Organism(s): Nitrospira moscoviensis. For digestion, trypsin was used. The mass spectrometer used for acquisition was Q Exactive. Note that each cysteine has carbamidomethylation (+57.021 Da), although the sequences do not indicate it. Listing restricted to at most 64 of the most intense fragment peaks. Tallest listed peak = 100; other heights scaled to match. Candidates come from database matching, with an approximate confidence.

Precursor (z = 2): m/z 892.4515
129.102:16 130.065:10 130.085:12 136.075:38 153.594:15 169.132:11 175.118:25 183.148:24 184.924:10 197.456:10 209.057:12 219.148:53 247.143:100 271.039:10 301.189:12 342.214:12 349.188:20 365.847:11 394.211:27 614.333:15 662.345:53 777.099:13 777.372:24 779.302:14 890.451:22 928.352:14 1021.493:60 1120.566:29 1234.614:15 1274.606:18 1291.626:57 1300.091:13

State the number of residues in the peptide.
It contains 16 residues.

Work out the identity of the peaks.
175.118 y1, 662.345 y6, 777.372 y7, 890.451 y8, 1021.493 y9, 1120.566 y10, 1234.614 y11, 1291.626 y12, 247.143 b2, 394.211 b3, 1274.606 y12-NH3, 219.148 a2

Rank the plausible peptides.
VFFVGNVMIDSLEASR
Confidence: secure, 99%

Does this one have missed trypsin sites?
There are none.

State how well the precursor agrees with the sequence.
The m/z should be 892.4560 in theory, so the error is -5.0 ppm.

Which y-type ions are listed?
y1, y6, y7, y8, y9, y10, y11 and y12.